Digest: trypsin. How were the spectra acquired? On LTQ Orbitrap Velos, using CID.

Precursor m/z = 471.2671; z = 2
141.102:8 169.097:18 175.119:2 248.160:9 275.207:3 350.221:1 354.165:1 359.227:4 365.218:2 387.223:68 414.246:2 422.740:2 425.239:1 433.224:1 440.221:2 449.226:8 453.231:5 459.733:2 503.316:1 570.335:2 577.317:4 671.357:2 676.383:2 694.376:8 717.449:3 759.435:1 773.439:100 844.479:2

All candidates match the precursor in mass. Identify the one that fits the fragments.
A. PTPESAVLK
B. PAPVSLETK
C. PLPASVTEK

PAPVSLETK, candidate B. Looking at matched b and y ions, we get 2 for A, 10 for B and 2 for C.

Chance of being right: 0.99
Labelled peaks: a2 at 141.10; b2 at 169.10; y2 at 248.16; b4 at 365.22; y7++ at 387.22; y8++ at 422.74; y5 at 577.32; y6 at 676.38; b7 at 694.38; y7 at 773.44; y8 at 844.48